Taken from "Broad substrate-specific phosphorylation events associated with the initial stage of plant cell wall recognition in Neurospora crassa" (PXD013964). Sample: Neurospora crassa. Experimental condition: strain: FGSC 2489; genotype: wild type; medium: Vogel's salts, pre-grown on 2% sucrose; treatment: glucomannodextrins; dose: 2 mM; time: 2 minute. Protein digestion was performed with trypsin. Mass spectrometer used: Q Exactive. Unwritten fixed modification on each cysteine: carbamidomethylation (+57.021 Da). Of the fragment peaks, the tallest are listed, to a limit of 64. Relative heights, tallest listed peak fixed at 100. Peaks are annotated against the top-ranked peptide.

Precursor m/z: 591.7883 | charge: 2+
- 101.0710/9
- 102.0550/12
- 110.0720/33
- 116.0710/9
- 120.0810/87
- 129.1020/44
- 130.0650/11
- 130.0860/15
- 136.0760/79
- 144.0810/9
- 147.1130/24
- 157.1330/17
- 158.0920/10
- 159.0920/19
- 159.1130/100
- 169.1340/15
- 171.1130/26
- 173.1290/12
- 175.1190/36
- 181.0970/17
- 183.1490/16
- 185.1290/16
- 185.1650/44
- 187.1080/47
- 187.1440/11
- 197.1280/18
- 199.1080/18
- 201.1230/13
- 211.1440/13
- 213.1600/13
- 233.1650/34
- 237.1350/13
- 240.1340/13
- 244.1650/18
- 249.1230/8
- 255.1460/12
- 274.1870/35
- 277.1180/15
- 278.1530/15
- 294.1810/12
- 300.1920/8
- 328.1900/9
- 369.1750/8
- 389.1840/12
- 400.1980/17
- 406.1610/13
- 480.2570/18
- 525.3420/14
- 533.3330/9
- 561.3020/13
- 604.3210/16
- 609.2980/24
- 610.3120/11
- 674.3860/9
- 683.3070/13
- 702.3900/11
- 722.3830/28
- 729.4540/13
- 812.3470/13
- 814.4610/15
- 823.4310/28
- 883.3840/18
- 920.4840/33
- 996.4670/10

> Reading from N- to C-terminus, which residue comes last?
Lysine, symbol K.

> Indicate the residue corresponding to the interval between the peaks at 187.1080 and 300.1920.
A residue mass of 113.0841, that of leucine or isoleucine (L/I), matches the observed gap of 113.0840.

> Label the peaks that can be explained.
y1 = 147.1130 | y2 = 278.1530 | y5 = 683.3070 | y6 = 812.3470 | y7 = 883.3840 | y8 = 996.4670 | b2 = 187.1080 | b3 = 300.1920 | y1-H2O = 129.1020 | y1-NH3 = 130.0860 | y3-H2O = 389.1840 | a2 = 159.1130 | int. EFE = 406.1610 | imm E = 102.0550 | imm F = 120.0810

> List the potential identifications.
SVLAEFEEMK
Assignment confidence: 99%
Runners-up: none

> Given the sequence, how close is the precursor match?
Since the calculated m/z is 591.7892, the error works out to -1.5 ppm.